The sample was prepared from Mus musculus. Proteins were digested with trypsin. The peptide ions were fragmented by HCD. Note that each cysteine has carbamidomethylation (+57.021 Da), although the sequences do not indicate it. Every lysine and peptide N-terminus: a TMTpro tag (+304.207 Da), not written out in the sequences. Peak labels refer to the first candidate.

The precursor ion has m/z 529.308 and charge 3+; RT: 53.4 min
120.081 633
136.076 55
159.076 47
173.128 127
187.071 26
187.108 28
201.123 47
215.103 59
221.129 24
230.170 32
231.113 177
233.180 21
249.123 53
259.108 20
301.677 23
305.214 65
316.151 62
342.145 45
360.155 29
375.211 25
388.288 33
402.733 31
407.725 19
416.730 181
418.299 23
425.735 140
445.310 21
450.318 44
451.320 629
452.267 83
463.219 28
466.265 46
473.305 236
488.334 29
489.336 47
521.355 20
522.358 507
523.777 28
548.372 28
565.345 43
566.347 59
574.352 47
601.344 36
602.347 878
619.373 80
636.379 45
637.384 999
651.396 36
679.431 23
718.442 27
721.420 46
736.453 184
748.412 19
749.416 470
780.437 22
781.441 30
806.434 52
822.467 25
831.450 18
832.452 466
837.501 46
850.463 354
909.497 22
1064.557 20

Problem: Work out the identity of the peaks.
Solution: 120.08 = imm F; 159.08 = int DA-CO; 173.13 = int TV-CO; 187.07 = int DA; 187.11 = int VD-CO; 201.12 = int TV; 215.10 = int VD; 221.13 = int FT-CO; 231.11 = int FT-H2O; 249.12 = int FT; 305.21 = tag ion; 316.15 = int TVD; 445.31 = a2; 451.32 = y1; 463.22 = int FTVD; 473.31 = b2; 522.36 = y2; 574.35 = a3; 602.35 = b3; 619.37 = y3-H2O; 637.38 = y3; 718.44 = y4-H2O; 721.42 = a4; 736.45 = y4; 749.42 = b4; 822.47 = a5; 832.45 = b5-H2O; 837.50 = y5; 850.46 = b5; 1064.56 = b7

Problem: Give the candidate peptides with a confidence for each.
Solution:
#1 PAEFTVDAK, probability 0.99